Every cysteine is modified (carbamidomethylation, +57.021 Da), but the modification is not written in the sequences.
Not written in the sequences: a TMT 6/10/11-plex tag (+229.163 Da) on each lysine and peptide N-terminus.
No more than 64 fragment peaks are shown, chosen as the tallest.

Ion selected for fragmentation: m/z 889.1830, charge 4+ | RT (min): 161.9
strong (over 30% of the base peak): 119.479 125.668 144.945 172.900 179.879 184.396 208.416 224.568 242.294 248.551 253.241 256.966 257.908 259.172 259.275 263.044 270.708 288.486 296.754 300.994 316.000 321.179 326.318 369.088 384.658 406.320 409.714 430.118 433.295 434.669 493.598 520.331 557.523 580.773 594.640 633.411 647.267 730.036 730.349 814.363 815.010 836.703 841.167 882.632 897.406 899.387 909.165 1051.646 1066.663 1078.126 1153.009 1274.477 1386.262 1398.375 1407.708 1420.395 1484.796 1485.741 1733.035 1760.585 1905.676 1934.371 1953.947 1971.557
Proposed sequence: DSDKTCELPFTEGCACEEGYILSGK
Confidence: 60%
Measured neutral mass: 3552.703 Da
Ion assignments:
433.295	y2
520.331	y3
633.411	y4
1407.708	b8

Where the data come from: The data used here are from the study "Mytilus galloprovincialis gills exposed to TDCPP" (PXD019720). Species sampled: Mytilus galloprovincialis. Sample details: run type: fraction series; material: gills; mixed conditions: control, solvent control (acetone) and TDCPP 10 µg/L at 7 and 28 days; extract: high pH reversed-phase peptide fraction; fraction: fraction 3. Proteolysis was carried out with trypsin. Tandem mass spectra were obtained on LTQ Orbitrap Elite.